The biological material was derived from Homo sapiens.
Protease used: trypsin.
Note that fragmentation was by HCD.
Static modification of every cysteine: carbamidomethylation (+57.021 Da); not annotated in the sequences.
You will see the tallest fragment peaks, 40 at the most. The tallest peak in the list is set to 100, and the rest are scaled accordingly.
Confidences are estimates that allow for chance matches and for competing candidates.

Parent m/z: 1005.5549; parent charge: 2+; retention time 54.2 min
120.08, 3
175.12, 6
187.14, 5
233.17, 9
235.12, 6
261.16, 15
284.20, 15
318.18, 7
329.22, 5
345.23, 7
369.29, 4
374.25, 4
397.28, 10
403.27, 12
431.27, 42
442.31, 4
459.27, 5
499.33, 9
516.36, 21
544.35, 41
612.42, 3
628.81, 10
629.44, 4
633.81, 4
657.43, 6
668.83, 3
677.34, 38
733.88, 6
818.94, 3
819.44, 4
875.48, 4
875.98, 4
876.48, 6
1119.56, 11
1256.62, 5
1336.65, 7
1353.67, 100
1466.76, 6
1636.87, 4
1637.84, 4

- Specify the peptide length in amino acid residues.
  It contains 18 residues.

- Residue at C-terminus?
  R, that is, arginine.

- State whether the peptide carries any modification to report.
  No, there is none to report.

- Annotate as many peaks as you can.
  1353.67: y12
431.27: b4
544.35: b5
677.34: y12++
516.36: a5
261.16: b2
284.20: internal-IGL
403.27: a4
1119.56: y10
397.28: internal-IGLI
628.81: y11++
233.17: a2
318.18: internal-FIG
1336.65: y12-NH3
345.23: y3
657.43: b6
1466.76: y13
175.12: y1
733.88: y13++
876.48: y8
235.12: internal-PH
459.27: y4
1256.62: y11
819.44: y15++ isotope
875.98: y16++ isotope
374.25: b3
1636.87: y15
629.44: a6
875.48: y16++
668.83: y12-NH3++
120.08: immonium F
818.94: y15++

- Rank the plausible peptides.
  {"IFIGLIPHDQGNFVNGIR": "near certain"}

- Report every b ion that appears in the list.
  b2, b3, b4, b5 and b6.

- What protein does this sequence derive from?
  Prostate tumor-overexpressed gene 1 protein (PTOV1, Q86YD1), residues 374 to 391.

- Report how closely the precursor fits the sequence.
  The m/z calculates to 1005.5496, so the error is +5.3 ppm.